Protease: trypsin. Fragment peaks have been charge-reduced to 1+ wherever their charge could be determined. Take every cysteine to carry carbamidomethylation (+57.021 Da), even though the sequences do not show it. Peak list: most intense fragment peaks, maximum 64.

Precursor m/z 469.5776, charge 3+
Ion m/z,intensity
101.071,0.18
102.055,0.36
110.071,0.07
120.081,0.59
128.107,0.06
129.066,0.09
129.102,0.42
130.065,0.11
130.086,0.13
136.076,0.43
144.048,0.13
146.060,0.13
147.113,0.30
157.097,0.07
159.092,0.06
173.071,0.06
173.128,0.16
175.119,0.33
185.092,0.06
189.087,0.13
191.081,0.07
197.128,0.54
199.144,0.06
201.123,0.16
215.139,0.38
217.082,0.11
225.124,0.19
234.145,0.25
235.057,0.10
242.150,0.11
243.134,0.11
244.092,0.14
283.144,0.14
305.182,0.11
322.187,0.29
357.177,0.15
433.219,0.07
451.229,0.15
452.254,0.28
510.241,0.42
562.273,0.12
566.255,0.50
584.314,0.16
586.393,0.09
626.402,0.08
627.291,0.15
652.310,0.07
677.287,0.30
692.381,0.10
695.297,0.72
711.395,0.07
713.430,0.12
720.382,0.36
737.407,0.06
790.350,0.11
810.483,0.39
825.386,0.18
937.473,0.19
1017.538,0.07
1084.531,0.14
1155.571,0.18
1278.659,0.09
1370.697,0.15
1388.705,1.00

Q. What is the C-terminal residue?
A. Lysine, i.e. K.

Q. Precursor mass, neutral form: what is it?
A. Neutral mass: 1405.711 Da; formula: (m/z − 1.00728) × 3.

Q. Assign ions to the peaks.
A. 147.113 -> y1 +K | 234.145 -> y2 +S | 305.182 -> y3 +A | 452.254 -> y4 +F | 1278.659 -> y11 | 737.407 -> b7 | 129.102 -> y1-H2O | 130.086 -> y1-NH3 | 652.310 -> y5-H2O | 510.241 -> b5-NH3 | 720.382 -> b7-NH3 | 1084.531 -> b9-H2O | 1155.571 -> b10-H2O | 101.071 -> a1 | 120.081 -> immonium F | 159.092 -> immonium W

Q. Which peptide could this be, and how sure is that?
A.
1. QGANRPLW(diox)FASK, 90%

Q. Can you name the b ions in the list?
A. b7.